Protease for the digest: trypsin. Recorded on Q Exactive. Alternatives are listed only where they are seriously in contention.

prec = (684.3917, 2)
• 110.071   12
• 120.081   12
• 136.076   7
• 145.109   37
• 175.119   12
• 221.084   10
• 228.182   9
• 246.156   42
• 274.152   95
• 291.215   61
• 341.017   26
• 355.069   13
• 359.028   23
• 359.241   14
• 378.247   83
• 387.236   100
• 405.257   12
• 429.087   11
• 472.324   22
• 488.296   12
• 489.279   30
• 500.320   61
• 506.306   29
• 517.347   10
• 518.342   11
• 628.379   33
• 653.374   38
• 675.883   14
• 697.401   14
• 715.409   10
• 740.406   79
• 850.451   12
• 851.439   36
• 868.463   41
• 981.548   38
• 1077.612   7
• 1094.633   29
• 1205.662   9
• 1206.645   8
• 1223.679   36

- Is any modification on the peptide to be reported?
  Yes, list an iTRAQ 4-plex tag on the N-terminus and an iTRAQ 4-plex tag on K9.

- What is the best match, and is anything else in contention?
    (itraq4)-ELLQSFQSK(itraq4) - secure

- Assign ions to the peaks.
  120.081  immonium F
145.109  intact tag
246.156  a1
274.152  b1
291.215  y1
359.241  a2
378.247  y2
387.236  b2
472.324  a3
488.296  y3-H2O
489.279  y3-NH3
500.320  b3
506.306  y3
628.379  b4
653.374  y4
675.883  parent-NH3^2
697.401  b5-H2O
715.409  b5
740.406  y5
850.451  y6-H2O
851.439  y6-NH3
868.463  y6
981.548  y7
1077.612  y8-NH3
1094.633  y8

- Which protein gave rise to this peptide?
  Clusterin (Clu, Q06890), residues 342 to 350.

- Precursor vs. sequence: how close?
  m/z (calc) = 684.3923; error = -0.8 ppm.

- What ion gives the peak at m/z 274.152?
  m/z 274.152 is b1: the first residue (E), charge 1+.

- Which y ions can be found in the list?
  y1, y2, y3, y4, y5, y6, y7 and y8.